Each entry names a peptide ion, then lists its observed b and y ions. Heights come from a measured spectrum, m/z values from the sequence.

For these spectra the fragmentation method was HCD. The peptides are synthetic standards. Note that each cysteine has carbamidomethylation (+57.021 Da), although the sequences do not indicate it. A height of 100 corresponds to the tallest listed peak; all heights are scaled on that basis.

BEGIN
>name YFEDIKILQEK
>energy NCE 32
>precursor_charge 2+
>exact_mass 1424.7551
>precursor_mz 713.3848
mass      int       ion
147.113   30        y1
276.155   33        y2
311.139   93        b2
379.742   5         y6++
404.214   26        y3
436.284   14        y7++
440.182   17        b3
493.798   13        y8++
517.298   69        y4
555.209   56        b4
558.319   41        y9++
630.382   68        y5
631.853   82        y10++
668.293   16        b5
758.477   85        y6
796.388   4         b6
871.561   51        y7
909.472   19        b7
986.588   61        y8
1022.556  11        b8
1115.631  100       y9
1150.614  5         b9
1262.699  16        y10
1279.657  4         b10
END

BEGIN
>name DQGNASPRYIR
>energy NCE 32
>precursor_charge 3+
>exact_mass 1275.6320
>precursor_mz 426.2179
mass      int       ion
175.119   10        y1
244.093   7         b2
288.203   1         y2
352.714   28        y5++
396.230   15        y6++
431.748   17        y7++
451.266   3         y3
488.770   12        y8++
517.281   100       y9++
581.310   2         y10++
END

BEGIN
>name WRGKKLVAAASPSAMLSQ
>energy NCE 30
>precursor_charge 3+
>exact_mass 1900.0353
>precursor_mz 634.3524
mass      int       ion
147.076   85        y1
234.108   88        y2
343.188   4         b2
347.193   7         y3
434.779   4         b7++
470.298   2         b8++
478.233   2         y4
505.817   3         b9++
528.304   3         b4
541.335   3         b10++
584.851   18        b11++
633.378   4         b12++
676.893   9         b13++
712.412   100       b14++
777.932   100       b15++
834.474   49        b16++
868.552   3         b7
877.990   22        b17++
939.589   3         b8
1081.663  3         b10
1168.695  4         b11
END

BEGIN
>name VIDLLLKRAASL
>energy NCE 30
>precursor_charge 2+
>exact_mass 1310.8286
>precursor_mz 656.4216
mass      int       ion
132.102   14        y1
213.160   45        b2
219.134   10        y2
328.187   100       b3
379.748   4         y7++
436.290   13        y8++
441.271   52        b4
476.321   3         b8++
492.832   56        y9++
511.840   6         b9++
517.309   33        y5
547.358   16        b10++
550.345   86        y10++
554.355   26        b5
590.874   14        b11++
606.887   48        y11++
645.404   64        y6
667.439   7         b6
758.488   89        y7
871.572   66        y8
951.635   4         b8
984.656   18        y9
1099.683  84        y10
1212.767  5         y11
END

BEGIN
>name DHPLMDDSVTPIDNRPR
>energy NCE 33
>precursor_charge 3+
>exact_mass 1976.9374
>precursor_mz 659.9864
mass      int       ion
175.119   3         y1
253.093   100       b2
271.662   12        y4++
272.172   7         y2
350.146   3         b3
434.243   6         y7++
463.230   2         b4
484.767   3         y8++
542.316   20        y4
577.817   20        y10++
635.331   14        y11++
657.343   2         y5
692.844   8         y12++
758.365   18        y13++
814.907   10        y14++
863.433   78        y15++
867.480   6         y7
911.356   1         b8
968.527   2         y8
END

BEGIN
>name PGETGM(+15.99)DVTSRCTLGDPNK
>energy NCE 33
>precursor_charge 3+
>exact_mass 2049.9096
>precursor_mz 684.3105
mass      int       ion
147.113   16        y1
155.081   24        b2
261.156   13        y2
284.124   27        b3
358.208   100       y3
385.172   9         b4
442.193   1         b5
473.235   2         y4
530.257   5         y5
574.280   2         y10++
624.804   6         y11++
674.338   10        y12++
704.256   8         b7
704.795   5         b13++
731.851   5         y13++
761.337   3         b14++
805.369   3         y14++
833.880   10        y15++
847.361   60        b16++
884.404   15        y16++
948.925   7         y17++
977.436   28        y18++
END